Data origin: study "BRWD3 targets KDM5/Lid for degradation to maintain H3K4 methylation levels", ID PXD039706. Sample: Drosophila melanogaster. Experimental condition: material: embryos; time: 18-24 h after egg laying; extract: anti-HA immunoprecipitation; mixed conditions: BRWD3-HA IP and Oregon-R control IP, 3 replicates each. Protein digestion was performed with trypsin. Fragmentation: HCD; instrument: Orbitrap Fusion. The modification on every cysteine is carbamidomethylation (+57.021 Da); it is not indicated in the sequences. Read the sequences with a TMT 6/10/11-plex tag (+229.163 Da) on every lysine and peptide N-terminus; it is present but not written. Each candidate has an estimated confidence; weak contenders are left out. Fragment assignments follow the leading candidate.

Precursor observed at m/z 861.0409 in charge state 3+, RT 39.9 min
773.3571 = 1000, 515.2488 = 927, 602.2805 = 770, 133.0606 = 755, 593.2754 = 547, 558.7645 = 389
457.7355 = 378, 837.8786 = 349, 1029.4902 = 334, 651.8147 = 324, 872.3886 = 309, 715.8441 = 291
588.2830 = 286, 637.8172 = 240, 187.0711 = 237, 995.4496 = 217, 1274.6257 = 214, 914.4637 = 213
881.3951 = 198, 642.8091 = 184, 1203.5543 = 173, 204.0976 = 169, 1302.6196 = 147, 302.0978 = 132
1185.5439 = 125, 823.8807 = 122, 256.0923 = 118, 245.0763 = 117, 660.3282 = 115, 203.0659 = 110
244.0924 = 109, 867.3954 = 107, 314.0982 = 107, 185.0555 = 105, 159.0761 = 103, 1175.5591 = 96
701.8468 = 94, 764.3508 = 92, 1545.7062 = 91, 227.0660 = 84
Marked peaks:
- 133.06: y(1)
- 204.10: y(2)
- 914.46: b(9)
- 457.74: b(9)++
- 1029.49: b(10)
- 515.25: b(10)++
- 558.76: b(11)++
- 1203.55: b(12)
- 602.28: b(12)++
- 1302.62: b(13)
- 651.81: b(13)++
- 715.84: b(14)++
- 1545.71: b(15)
- 773.36: b(15)++
- 837.88: b(16)++
- 881.40: b(17)++
- 995.45: b(19)++
- 187.07: y(2)-NH3
- 1185.54: b(12)-H2O
- 593.28: b(12)-H2O++
- 642.81: b(13)-H2O++
- 764.35: b(15)-H2O++
- 872.39: b(17)-H2O++
- 1175.56: a(12)
- 1274.63: a(13)
- 159.08: int. SA
- 185.06: int. DS-H2O
- 203.07: int. DS
- 227.07: int. DE-H2O
- 244.09: int. QD
- 245.08: int. DE
- 302.10: int. DGE
Best match: RAGGGGGGDDSSVQDESLDGEDSAN [99%]
Precursor error: -0.1 ppm; Explained intensity: 89%; Bond coverage: 12 of 24; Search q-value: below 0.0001; Residues the ladder does not order: R1-D9, L18-D19, G20-S23